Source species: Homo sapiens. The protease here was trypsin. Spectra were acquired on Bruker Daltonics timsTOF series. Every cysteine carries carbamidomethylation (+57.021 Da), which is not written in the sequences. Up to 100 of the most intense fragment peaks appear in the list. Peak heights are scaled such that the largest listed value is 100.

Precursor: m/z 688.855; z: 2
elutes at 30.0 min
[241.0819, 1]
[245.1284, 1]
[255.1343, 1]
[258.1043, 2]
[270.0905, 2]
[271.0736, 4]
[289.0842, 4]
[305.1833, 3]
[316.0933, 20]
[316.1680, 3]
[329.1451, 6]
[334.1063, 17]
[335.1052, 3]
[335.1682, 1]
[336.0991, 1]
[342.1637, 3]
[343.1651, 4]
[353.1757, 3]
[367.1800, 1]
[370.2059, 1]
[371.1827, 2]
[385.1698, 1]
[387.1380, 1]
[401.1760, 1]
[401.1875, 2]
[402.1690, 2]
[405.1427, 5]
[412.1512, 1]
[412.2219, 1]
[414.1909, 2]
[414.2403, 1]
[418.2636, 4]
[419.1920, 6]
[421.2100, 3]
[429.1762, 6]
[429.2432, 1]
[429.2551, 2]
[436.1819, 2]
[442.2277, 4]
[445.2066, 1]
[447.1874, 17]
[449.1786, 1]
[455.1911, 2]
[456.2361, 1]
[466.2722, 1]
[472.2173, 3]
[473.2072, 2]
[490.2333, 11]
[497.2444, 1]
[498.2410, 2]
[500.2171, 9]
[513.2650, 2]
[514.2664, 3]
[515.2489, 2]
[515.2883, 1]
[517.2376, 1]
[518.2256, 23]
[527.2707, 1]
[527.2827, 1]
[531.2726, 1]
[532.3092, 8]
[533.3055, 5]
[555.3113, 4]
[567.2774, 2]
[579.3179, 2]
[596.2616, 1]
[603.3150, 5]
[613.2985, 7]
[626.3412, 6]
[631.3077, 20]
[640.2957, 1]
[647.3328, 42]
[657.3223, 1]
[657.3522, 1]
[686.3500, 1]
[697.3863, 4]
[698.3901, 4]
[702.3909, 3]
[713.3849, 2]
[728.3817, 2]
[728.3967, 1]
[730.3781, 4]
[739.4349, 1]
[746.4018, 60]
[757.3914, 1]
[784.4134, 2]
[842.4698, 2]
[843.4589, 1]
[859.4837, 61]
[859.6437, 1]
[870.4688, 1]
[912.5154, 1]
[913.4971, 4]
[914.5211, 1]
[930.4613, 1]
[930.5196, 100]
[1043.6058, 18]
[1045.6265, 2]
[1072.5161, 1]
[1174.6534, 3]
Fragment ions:
mz,ion
305.1833,y3 +ASK
418.2636,y4 +L
532.3092,y5 +N
647.3328,y6 +D
746.4018,y7 +V
859.4837,y8 +L
930.5196,y9 +A
1043.6058,y10 +I
1174.6534,y11 +M
334.1063,b3 +N[Deamidated]SM
447.1874,b4 +I
518.2256,b5 +A
631.3077,b6 +L
730.3781,b7 +V
728.3967,y7-H2O
912.5154,y9-H2O
913.4971,y9-NH3
579.3179,y11-NH3++
316.0933,b3-H2O
429.1762,b4-H2O
500.2171,b5-H2O
613.2985,b6-H2O
419.1920,a4
490.2333,a5
603.3150,a6
245.1284,int MI
316.1680,int MIA
329.1451,int VDN
442.2277,int LVDN
What it could be:
1) N[Deamidated]SMIALVDNLASK	very high
Molecular formula: C58H101N15O21S
Monoisotopic mass: 1375.7017 Da
Bond coverage: 9 of 12
Protein match: Unconventional myosin-Id (MYO1D, O94832)
Position in protein: 570-582
Organism: Homo sapiens
Neutral mass: 1375.695 Da